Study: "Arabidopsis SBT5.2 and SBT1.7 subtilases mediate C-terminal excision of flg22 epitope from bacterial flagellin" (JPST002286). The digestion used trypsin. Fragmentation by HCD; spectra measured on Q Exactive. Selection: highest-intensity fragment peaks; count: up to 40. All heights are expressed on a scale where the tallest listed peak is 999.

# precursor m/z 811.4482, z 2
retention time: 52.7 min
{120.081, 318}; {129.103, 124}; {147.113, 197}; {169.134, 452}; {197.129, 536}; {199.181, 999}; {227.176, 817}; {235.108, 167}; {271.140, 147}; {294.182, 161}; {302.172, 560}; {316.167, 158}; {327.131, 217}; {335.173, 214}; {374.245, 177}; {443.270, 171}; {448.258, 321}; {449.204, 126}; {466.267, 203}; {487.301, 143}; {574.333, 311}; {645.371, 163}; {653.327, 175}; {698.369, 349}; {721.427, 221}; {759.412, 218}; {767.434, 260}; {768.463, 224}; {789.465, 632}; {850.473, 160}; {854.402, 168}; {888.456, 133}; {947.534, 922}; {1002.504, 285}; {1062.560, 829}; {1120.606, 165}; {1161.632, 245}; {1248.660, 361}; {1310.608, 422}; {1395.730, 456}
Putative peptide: IIFSVDGTPIREFK
Reliability: 99%
Other contenders: n/a
Precursor error: -3.5 ppm; Share of listed intensity explained: 55%; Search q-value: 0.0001; Measured neutral mass: 1620.882 Da; Residues whose order the peaks leave open: G7-T8, P9-E12
Identified fragments: imm. F 120.081; y1-H2O 129.103; y1 147.113; a2 199.181; b2 227.176; internal FS 235.108; y2 294.182; b3 374.245; b4-H2O 443.270; internal FSVD 449.204; y12^2 698.369; y6 789.465; y8 947.534; y9 1062.560; y10 1161.632; y11 1248.660; y12 1395.730